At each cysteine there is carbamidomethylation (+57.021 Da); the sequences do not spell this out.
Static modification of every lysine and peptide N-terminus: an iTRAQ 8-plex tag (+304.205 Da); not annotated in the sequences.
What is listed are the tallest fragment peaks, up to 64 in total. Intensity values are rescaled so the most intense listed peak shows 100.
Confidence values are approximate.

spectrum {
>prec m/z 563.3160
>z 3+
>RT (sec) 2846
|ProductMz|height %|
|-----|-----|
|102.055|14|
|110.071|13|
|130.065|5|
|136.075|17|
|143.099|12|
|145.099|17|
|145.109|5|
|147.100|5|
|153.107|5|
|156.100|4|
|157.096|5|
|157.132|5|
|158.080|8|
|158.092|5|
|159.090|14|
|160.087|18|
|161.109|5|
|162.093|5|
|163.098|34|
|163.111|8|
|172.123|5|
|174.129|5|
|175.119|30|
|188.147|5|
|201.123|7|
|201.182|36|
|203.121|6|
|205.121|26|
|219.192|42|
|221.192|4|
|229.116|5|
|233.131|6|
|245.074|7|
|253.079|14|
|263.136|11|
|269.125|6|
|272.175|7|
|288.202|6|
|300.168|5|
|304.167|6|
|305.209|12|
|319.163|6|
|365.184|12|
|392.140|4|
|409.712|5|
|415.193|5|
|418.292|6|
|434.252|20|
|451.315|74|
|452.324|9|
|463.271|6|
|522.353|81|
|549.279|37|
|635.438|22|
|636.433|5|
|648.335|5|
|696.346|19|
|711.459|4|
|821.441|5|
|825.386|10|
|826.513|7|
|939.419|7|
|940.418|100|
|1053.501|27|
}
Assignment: EDFEDLLAK (very high, 99%)
Mods: only the fixed ones
Explained intensity: 47%
Bond coverage: 8 of 8
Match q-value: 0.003
Observed mass: 1686.926 Da
Order not fixed by the main ion series: none
Fragment annotation: E immonium at 102.055, int. DL-28 at 201.123, int. DL at 229.116, int. ED at 245.074, cleaved tag at 305.209, int. DFE at 392.140, b1 at 434.252, y1 at 451.315, y2 at 522.353, b2 at 549.279, y3 at 635.438, b3 at 696.346, b4 at 825.386, b5 at 940.418, b6 at 1053.501

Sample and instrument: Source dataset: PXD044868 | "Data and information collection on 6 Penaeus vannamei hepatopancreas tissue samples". The biological source of the sample is Penaeus vannamei. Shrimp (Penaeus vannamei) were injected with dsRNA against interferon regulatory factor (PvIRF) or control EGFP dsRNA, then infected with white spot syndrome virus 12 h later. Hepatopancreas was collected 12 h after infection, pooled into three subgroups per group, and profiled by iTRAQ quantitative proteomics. Sample conditions: material: hepatopancreas; treatment: white spot syndrome virus infection; time: 12 h post infection. Cleavage enzyme: trypsin. For these measurements the instrument was Q Exactive HF.